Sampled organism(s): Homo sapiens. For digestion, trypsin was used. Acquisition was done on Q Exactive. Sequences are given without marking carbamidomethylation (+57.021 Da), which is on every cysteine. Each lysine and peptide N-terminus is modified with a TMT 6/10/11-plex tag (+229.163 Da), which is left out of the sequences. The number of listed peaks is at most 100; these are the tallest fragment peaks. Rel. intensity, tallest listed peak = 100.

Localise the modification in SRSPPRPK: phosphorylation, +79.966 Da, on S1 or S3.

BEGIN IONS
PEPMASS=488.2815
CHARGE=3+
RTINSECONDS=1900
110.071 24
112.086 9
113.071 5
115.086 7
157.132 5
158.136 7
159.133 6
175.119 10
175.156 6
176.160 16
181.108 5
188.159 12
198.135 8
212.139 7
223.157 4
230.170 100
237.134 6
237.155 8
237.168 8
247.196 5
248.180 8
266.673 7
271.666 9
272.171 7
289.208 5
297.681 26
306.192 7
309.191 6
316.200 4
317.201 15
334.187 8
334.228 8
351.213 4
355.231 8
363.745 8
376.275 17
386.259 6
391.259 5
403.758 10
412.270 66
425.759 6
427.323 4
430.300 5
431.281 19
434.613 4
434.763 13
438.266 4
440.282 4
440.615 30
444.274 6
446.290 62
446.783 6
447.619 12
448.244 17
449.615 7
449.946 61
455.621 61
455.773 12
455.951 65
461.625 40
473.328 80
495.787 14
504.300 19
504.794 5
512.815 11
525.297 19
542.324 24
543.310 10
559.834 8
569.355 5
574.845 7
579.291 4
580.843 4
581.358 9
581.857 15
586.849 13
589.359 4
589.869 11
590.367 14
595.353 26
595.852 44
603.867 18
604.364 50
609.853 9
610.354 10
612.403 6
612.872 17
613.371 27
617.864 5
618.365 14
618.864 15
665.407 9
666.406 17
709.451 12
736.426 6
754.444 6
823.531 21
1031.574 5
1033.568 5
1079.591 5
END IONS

S3 fits b2++ at 237.155 and b1 at 317.201; the alternative, S1, fails to. SRS(+79.97)PPRPK, with S3 as the site.

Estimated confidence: 99%
Fragment annotation: 376.275 y1; 473.328 y2; 237.168 y2++; 363.745 y4++; 823.531 y5; 412.270 y5++; 317.201 b1; 237.155 b2++; 612.403 y3-NH3; 709.451 y4-NH3; 355.231 y4-NH3++; 403.758 y5-NH3++; 446.783 y6-H3PO4++; 542.324 b3-H3PO4; 271.666 b3-H3PO4++; 736.426 b5-H3PO4; 289.208 a1; 455.621 prec-H3PO4+++; 351.213 internal PPR; 112.086 imm R-NH3; 230.170 intact tag